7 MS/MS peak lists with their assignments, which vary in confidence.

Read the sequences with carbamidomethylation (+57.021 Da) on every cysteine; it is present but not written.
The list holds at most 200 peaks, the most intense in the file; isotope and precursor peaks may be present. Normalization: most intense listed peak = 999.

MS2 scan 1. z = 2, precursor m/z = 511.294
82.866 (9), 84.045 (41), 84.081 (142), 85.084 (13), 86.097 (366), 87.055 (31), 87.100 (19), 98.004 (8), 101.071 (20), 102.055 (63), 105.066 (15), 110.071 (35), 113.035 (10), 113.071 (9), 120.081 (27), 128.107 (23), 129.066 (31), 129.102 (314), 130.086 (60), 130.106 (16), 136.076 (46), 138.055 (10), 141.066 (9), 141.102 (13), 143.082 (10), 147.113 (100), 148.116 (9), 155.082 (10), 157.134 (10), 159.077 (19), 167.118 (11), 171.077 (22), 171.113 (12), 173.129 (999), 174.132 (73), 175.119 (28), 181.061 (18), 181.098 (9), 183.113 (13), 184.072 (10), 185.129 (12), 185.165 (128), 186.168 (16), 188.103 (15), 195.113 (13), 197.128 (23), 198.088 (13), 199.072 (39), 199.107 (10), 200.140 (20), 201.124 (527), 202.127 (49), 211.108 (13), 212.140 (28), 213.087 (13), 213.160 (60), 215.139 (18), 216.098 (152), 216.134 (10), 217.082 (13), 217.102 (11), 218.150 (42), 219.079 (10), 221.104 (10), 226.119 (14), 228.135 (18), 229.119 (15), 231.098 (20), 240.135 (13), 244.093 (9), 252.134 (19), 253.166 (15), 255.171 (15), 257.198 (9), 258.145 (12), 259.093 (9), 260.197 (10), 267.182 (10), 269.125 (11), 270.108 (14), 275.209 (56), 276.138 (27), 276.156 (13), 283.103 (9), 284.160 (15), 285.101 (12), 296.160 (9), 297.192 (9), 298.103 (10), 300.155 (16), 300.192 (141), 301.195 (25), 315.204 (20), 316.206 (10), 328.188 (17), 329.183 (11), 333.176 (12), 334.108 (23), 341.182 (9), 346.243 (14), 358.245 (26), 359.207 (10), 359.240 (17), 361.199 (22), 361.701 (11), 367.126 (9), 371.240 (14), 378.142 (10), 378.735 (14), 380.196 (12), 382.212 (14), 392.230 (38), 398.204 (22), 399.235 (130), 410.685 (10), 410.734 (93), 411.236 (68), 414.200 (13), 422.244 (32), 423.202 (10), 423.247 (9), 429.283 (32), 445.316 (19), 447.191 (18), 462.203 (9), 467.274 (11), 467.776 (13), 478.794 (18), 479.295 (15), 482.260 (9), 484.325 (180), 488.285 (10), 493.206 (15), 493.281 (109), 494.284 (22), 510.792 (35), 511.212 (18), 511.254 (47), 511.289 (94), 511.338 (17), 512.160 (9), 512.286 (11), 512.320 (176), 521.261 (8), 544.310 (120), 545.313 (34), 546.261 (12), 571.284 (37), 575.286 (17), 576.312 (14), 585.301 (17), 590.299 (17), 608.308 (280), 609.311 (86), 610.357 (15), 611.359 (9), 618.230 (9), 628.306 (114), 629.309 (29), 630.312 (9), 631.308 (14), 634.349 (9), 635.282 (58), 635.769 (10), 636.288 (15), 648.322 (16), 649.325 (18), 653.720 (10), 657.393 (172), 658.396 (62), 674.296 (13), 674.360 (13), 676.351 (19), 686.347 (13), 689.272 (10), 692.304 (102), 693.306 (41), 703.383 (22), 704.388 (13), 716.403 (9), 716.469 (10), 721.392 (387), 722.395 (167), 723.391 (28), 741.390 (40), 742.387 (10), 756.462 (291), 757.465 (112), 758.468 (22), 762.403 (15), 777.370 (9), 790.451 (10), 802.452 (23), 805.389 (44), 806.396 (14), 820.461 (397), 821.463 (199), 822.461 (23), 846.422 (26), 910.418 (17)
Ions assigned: [(147.113, "y1 +K"), (275.209, "y2 +K"), (422.244, "y3 +M[Oxidation]"), (493.281, "y4 +A"), (608.308, "y5 +D"), (721.392, "y6 +I"), (361.199, "y6 2+"), (820.461, "y7 +V"), (410.734, "y7 2+"), (467.274, "y8 2+ +I"), (201.124, "b2 +SI"), (300.192, "b3 +V"), (129.102, "y1-H2O"), (130.086, "y1-NH3"), (257.198, "y2-H2O"), (358.245, "y3-CH4SO"), (429.283, "y4-CH4SO"), (544.310, "y5-CH4SO"), (590.299, "y5-H2O"), (657.393, "y6-CH4SO"), (703.383, "y6-H2O"), (756.462, "y7-CH4SO"), (802.452, "y7-H2O"), (378.735, "y7-CH4SO 2+"), (183.113, "b2-H2O"), (173.129, "a2"), (478.794, "precursor-CH4SO 2+"), (510.792, "precursor 2+"), (185.165, "internal IV-CO"), (213.160, "internal IV"), (219.079, "internal AM[Oxidation]"), (229.119, "internal ID"), (276.138, "internal M[Oxidation]K"), (300.155, "internal IDA"), (328.188, "internal VID"), (334.108, "internal DAM[Oxidation]"), (447.191, "internal IDAM[Oxidation]"), (462.203, "internal DAM[Oxidation]K"), (84.081, "immonium K-NH3"), (86.097, "immonium L/I"), (85.084, "immonium K-NH3 M+1"), (87.100, "immonium L/I M+1"), (130.106, "y1-H2O M+1"), (148.116, "y1 M+1"), (174.132, "a2 M+1"), (186.168, "internal IV-CO M+1"), (202.127, "b2 M+1"), (301.195, "b3 M+1"), (361.701, "y6 2+ M+1"), (411.236, "y7 2+ M+1"), (423.247, "y3 M+1"), (467.776, "y8 2+ M+1"), (479.295, "precursor-CH4SO 2+ M+1"), (494.284, "y4 M+1"), (511.289, "precursor 2+ M+1"), (545.313, "y5-CH4SO M+1"), (609.311, "y5 M+1"), (658.396, "y6-CH4SO M+1"), (704.388, "y6-H2O M+1"), (722.395, "y6 M+1"), (723.391, "y6 M+2"), (757.465, "y7-CH4SO M+1"), (758.468, "y7-CH4SO M+2"), (821.463, "y7 M+1"), (822.461, "y7 M+2")]
Sequences that fit:
#1 SIVIDAM[Oxidation]KK picked at isotope +1 (prob. 99%)
Matched intensity: 68%
Bond coverage: 8 of 8

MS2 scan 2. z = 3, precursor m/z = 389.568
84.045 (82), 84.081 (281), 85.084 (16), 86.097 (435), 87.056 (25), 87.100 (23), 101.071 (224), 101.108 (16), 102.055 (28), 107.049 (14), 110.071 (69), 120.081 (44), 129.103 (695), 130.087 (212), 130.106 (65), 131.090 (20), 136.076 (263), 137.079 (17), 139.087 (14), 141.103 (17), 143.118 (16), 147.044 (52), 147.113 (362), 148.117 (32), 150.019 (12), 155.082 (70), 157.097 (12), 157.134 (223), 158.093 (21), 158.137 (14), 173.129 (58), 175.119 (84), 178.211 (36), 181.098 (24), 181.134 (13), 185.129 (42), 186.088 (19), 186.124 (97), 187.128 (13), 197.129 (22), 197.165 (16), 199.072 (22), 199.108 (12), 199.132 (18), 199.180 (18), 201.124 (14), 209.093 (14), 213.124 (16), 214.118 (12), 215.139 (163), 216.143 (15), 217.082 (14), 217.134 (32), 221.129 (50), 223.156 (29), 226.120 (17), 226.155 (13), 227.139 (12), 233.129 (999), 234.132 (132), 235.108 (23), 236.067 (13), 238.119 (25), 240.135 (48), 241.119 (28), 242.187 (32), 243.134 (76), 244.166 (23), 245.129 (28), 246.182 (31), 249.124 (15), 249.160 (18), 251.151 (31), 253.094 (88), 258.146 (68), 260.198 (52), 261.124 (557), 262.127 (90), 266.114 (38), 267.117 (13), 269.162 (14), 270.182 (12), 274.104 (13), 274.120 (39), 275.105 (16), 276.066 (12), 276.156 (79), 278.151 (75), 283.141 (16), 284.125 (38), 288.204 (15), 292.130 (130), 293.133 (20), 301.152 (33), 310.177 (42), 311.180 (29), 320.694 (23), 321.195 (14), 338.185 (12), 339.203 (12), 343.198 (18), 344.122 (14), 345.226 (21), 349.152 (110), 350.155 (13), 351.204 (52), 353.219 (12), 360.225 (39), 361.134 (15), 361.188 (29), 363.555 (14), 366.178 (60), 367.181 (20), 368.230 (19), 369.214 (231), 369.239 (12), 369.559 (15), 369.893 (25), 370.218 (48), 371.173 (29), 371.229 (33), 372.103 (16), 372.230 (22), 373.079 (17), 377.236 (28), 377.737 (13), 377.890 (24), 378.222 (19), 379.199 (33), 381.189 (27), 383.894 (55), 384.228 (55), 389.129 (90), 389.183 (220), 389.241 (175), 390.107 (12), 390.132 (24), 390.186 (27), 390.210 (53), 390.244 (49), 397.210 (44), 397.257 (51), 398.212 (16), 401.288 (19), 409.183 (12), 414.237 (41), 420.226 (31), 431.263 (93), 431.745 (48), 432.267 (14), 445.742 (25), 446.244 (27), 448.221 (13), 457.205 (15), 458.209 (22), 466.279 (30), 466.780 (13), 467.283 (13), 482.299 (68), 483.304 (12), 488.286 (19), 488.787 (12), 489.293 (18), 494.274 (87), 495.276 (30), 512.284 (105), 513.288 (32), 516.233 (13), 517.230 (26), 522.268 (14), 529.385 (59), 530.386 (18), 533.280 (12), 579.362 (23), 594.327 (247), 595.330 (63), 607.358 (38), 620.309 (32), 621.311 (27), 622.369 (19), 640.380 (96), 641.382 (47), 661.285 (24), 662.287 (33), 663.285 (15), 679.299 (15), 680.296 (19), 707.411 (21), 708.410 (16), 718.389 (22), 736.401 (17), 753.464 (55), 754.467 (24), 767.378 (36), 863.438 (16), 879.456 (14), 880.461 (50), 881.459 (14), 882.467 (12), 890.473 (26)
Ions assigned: no ion series assigned
Sequences that fit: not identified

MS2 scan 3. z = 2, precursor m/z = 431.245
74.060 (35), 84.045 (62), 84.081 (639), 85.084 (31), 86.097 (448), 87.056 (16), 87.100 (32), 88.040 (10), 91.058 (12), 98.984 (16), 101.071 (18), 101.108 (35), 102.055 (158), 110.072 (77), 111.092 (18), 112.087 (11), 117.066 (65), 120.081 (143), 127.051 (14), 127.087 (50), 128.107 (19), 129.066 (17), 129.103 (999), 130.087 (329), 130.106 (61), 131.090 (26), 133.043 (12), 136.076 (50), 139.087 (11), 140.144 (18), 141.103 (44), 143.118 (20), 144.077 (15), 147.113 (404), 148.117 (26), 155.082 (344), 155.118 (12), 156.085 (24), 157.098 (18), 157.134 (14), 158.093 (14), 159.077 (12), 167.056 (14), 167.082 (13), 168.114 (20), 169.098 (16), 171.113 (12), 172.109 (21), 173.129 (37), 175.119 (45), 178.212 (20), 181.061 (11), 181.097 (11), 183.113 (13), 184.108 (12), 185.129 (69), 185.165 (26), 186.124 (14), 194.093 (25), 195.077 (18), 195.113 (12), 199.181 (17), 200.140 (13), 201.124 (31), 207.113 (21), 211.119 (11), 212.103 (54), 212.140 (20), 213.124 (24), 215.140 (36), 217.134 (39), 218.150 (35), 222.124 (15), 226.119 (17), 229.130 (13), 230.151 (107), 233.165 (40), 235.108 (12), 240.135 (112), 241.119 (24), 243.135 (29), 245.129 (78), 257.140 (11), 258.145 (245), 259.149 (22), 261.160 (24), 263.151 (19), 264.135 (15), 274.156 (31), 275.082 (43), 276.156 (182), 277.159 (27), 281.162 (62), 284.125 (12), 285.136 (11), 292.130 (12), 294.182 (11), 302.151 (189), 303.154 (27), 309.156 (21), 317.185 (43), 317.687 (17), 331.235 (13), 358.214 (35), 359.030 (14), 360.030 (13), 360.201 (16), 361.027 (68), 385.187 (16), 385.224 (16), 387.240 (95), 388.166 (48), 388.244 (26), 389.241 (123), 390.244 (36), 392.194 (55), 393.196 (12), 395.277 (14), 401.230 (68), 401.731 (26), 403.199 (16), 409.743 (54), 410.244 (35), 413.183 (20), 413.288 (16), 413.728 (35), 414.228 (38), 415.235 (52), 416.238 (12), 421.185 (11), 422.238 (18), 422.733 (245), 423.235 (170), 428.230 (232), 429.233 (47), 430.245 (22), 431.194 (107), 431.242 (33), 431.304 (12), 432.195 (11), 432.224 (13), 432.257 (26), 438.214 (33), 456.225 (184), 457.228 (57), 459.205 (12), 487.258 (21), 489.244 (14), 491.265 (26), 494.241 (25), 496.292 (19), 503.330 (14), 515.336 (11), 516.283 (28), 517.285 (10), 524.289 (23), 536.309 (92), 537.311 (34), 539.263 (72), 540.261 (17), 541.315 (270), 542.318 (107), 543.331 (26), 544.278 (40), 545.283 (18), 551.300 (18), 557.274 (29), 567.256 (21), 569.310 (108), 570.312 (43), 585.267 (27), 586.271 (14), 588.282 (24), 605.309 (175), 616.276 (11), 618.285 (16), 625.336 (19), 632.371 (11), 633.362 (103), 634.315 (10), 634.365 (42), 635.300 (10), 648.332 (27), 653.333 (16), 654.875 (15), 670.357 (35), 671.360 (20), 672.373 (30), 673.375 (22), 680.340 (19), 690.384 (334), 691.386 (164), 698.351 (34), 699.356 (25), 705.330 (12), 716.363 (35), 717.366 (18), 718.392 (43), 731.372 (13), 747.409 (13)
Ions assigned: no ion series assigned
Sequences that fit: unidentified

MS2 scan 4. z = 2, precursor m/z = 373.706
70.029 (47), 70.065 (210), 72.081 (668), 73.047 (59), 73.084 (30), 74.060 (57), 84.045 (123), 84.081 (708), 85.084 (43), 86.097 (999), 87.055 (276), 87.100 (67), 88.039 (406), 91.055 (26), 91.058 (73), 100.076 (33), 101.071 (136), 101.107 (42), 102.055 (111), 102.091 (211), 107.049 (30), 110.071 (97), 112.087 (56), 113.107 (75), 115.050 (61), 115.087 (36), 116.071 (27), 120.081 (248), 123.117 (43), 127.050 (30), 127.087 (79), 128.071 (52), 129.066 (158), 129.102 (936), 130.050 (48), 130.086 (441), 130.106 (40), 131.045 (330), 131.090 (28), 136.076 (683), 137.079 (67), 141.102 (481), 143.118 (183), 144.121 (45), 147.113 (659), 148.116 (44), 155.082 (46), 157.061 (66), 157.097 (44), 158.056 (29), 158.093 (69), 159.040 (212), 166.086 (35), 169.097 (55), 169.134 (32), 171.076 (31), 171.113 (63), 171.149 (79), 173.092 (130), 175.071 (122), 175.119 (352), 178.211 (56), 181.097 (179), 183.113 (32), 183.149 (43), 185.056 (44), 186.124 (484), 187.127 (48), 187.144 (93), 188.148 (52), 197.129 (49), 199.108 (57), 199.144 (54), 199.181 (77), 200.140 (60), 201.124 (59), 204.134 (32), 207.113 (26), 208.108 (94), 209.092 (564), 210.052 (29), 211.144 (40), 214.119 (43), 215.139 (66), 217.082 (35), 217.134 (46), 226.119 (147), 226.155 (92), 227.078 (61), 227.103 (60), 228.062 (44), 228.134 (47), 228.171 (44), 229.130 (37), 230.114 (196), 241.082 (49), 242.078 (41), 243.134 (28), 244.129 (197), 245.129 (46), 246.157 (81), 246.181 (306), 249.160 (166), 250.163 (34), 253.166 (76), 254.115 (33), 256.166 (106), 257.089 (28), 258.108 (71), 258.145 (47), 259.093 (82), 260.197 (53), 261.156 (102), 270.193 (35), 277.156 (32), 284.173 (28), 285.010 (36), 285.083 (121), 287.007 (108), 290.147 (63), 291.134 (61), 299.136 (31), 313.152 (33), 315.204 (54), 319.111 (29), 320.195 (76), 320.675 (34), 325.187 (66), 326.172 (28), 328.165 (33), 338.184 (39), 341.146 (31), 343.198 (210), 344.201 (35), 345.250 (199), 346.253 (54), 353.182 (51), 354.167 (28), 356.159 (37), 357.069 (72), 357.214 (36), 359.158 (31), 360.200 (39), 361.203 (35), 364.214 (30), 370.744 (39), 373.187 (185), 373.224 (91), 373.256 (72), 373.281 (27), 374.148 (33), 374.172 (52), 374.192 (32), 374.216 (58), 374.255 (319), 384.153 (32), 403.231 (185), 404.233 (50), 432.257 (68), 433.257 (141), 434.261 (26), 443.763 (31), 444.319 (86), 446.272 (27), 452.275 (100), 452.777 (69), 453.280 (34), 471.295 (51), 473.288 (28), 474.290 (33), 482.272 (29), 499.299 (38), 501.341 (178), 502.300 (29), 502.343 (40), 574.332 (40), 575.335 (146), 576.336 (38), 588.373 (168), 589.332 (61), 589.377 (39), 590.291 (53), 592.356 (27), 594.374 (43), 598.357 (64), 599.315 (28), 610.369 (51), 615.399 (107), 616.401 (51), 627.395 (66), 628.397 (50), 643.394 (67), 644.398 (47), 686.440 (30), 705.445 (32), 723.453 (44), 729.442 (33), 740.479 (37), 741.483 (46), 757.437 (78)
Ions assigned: [(147.113, "y1 +K"), (246.181, "y2 +V"), (345.250, "y3 +V"), (444.319, "y4 +V"), (501.341, "y5 +G"), (588.373, "y6 +S"), (129.102, "y1-H2O"), (130.086, "y1-NH3"), (228.171, "y2-H2O"), (130.050, "a1"), (217.082, "a2"), (72.081, "immonium V"), (84.081, "immonium K-NH3"), (88.039, "immonium D"), (101.107, "immonium K"), (73.084, "immonium V M+1"), (85.084, "immonium K-NH3 M+1"), (130.106, "y1-H2O M+1"), (131.090, "y1-NH3 M+1"), (148.116, "y1 M+1"), (346.253, "y3 M+1"), (502.343, "y5 M+1"), (589.377, "y6 M+1")]
Sequences that fit:
#1 [Acetyl]-DSGVVVK picked at isotope +1 (prob. 90%)
Matched intensity: 25%
Bond coverage: 6 of 6

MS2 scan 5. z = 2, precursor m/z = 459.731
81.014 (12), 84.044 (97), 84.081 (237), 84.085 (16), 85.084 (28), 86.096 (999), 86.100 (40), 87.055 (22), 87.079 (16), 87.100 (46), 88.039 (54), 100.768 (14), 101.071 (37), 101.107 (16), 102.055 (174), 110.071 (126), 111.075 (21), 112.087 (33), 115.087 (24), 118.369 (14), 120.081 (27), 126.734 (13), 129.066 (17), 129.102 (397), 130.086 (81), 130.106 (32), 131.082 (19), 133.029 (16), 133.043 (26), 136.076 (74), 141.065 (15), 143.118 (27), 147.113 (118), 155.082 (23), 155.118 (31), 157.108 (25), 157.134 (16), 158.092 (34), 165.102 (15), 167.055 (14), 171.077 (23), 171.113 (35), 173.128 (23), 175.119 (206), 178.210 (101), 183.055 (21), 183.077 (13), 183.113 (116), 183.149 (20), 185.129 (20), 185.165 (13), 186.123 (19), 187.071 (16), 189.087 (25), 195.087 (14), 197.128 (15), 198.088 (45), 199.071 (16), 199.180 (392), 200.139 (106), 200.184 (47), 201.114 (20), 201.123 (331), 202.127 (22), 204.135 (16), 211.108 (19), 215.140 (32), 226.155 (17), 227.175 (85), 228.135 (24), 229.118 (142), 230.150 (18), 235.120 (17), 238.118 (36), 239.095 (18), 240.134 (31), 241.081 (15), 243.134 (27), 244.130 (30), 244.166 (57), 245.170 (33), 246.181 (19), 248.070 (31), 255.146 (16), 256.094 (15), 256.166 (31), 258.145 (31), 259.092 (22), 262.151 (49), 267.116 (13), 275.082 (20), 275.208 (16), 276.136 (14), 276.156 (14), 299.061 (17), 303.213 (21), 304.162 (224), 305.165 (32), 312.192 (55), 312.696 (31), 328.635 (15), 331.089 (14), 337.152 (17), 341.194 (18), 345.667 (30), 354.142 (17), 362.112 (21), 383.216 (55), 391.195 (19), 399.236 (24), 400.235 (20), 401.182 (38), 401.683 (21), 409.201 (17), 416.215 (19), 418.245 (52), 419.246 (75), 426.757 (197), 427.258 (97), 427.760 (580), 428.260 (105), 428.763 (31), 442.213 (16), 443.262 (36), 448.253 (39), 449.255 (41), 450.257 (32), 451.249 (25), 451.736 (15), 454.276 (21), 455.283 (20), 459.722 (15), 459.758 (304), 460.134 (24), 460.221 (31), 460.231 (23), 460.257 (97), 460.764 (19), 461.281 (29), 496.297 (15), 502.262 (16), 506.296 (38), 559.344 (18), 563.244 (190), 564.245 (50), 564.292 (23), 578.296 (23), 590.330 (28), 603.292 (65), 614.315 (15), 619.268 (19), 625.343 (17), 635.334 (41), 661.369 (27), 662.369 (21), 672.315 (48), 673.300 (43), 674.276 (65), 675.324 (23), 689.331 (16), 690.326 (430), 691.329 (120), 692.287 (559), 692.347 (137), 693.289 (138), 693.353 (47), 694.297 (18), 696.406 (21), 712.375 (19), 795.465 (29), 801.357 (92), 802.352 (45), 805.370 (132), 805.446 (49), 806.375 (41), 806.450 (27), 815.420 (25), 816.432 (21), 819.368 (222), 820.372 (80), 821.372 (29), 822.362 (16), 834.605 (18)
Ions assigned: [(175.119, "y1 +R"), (304.162, "y2 +E"), (563.244, "y5 +GSN[Deamidated]"), (692.287, "y6 +E"), (805.370, "y7 +I"), (227.175, "b2 +II"), (157.108, "y1-H2O"), (158.092, "y1-NH3"), (401.182, "y3-H2O"), (674.276, "y6-H2O"), (199.180, "a2"), (84.044, "immonium E-H2O"), (86.096, "immonium L/I"), (102.055, "immonium E"), (112.087, "immonium R-NH3"), (200.184, "a2 M+1"), (305.165, "y2 M+1"), (564.245, "y5 M+1"), (693.289, "y6 M+1"), (694.297, "y6 M+2"), (806.375, "y7 M+1")]
Sequences that fit:
#1 IIEGSN[Deamidated]ER (prob. 99%)
Matched intensity: 31%
Bond coverage: 5 of 7

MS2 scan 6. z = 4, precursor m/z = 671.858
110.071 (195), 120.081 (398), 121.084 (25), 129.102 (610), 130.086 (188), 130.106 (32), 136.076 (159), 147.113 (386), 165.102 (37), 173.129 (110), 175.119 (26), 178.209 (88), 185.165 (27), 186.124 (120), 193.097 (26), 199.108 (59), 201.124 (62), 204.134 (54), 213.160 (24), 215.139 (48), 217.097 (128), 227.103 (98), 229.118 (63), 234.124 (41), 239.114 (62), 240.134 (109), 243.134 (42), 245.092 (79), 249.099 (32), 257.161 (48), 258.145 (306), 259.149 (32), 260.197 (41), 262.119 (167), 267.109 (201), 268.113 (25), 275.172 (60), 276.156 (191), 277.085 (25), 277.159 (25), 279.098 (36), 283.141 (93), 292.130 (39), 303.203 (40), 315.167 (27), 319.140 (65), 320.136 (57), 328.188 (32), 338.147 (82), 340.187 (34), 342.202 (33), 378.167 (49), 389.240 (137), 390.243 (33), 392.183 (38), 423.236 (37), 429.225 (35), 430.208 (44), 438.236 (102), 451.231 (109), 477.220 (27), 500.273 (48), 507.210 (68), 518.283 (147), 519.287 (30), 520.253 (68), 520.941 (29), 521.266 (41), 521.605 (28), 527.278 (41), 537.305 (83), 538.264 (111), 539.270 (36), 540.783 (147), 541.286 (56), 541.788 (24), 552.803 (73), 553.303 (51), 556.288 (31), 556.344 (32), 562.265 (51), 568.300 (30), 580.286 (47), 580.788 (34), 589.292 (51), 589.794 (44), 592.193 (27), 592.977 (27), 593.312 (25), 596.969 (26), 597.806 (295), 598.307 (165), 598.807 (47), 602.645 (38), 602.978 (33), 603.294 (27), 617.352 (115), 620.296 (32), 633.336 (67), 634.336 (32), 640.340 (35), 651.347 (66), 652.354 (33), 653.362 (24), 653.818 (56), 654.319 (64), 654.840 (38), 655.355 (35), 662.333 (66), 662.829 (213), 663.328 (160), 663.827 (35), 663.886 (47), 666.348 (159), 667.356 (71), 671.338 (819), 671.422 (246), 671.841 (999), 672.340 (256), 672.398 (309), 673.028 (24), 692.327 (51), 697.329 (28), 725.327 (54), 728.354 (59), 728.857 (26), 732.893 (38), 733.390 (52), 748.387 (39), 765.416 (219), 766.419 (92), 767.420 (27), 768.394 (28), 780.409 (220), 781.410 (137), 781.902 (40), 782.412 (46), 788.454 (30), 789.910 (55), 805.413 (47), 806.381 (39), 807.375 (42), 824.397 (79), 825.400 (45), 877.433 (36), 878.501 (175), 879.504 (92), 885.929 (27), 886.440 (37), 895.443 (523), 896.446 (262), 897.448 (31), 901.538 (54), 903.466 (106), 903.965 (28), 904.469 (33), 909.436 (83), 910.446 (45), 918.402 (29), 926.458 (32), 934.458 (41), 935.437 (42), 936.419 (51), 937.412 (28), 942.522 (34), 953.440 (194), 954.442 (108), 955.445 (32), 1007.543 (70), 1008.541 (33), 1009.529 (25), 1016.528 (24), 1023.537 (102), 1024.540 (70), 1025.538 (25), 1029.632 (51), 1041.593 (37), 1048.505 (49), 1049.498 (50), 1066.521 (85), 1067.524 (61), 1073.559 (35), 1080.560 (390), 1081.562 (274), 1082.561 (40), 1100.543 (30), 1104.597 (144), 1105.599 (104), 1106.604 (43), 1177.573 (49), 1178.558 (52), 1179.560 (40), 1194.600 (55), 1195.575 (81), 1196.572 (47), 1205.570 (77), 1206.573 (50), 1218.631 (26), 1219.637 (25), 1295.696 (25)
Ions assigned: no ion series assigned
Sequences that fit: unknown

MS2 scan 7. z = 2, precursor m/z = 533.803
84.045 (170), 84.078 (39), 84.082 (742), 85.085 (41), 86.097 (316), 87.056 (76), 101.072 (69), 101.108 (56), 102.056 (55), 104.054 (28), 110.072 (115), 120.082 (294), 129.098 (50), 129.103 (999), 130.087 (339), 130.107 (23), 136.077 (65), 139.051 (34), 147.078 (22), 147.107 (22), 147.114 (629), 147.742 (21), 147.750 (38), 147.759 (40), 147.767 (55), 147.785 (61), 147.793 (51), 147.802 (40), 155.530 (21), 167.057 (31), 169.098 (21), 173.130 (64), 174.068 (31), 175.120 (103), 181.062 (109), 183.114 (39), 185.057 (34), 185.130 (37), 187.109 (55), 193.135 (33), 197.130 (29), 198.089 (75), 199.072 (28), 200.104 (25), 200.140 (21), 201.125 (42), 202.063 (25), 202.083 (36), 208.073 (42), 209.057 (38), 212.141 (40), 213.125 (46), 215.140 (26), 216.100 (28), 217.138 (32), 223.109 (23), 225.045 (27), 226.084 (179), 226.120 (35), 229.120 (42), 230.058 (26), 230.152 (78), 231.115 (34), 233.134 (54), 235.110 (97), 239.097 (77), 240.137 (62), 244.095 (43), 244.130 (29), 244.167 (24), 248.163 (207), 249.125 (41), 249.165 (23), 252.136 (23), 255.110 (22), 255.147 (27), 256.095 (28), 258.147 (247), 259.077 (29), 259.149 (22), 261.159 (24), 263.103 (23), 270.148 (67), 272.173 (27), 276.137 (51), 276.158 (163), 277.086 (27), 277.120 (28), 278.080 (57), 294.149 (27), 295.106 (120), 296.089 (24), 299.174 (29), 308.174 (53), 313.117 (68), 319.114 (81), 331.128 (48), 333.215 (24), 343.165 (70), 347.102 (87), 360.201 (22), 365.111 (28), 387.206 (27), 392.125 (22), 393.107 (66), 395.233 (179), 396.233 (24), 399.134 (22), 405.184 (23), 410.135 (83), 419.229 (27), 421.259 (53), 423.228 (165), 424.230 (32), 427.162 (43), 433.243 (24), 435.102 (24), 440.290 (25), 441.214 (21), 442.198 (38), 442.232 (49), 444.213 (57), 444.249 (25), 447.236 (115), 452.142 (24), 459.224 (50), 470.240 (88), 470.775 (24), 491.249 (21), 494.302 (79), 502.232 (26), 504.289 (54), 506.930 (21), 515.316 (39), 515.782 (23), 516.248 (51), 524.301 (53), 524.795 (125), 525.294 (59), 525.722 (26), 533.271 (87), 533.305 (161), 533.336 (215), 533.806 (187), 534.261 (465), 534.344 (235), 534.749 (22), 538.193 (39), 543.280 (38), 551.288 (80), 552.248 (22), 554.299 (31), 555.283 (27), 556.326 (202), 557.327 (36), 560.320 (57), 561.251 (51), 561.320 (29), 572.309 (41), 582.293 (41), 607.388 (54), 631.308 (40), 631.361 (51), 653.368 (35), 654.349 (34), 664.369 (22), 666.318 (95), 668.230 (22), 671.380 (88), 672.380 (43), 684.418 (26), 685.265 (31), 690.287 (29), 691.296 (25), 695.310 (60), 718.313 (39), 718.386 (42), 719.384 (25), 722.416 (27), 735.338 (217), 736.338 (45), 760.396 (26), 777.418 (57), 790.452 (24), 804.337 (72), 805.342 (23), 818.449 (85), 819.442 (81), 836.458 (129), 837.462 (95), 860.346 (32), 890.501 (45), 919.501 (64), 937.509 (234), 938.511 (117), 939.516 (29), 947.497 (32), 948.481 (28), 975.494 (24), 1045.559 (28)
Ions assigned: no ion series assigned
Sequences that fit: no confident match

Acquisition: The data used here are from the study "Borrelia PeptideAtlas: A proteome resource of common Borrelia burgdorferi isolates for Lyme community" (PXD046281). The biological material was derived from Borreliella burgdorferi.